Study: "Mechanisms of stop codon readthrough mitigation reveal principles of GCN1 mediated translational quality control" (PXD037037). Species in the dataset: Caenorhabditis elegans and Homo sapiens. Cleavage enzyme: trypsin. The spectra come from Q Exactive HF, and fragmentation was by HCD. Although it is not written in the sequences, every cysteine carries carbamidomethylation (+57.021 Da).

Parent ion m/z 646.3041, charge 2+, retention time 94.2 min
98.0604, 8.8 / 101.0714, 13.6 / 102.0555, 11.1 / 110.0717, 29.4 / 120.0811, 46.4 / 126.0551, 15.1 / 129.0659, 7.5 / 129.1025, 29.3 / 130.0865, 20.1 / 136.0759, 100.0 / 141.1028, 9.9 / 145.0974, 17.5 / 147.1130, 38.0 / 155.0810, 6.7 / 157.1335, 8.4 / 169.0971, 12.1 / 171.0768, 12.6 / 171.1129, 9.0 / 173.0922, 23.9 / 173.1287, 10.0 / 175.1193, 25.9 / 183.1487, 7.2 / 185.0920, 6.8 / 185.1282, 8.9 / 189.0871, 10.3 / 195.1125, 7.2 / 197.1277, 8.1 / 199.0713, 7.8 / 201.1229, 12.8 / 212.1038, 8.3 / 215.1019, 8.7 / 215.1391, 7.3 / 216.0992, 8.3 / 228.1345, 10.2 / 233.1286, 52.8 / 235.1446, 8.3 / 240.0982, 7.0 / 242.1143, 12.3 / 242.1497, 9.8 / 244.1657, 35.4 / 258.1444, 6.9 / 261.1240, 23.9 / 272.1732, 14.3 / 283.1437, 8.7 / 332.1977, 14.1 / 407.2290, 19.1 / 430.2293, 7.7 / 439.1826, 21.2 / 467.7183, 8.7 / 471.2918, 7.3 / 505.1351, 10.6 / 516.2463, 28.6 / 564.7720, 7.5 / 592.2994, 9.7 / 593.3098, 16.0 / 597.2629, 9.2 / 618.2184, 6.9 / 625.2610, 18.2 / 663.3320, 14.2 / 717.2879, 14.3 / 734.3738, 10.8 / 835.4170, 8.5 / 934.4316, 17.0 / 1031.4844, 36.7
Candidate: YPPPEDWPYK
Match confidence: 0.99
Modified residues: none | Share of listed intensity explained: 43% | Backbone bonds with an ion: 6 of 9 | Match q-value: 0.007 | Protein: Flap endonuclease 1 (crn-1, Q9N3T2) | Residues: 268-277 | Taxon: Caenorhabditis elegans | Order taken from the database: P4-D6, P8-Y9
Ions assigned: 147.1130 = y1+ +K, 407.2290 = y3+ +PY, 593.3098 = y4+ +W, 934.4316 = y7+ +PED, 467.7183 = y7++, 1031.4844 = y8+ +P, 516.2463 = y8++, 564.7720 = y9++ +P, 261.1240 = b2+ +YP, 129.1025 = y1-H2O+, 130.0865 = y1-NH3+, 233.1286 = a2+, 439.1826 = PPED internal, 625.2610 = PPEDW internal, 102.0555 = E immonium, 136.0759 = Y immonium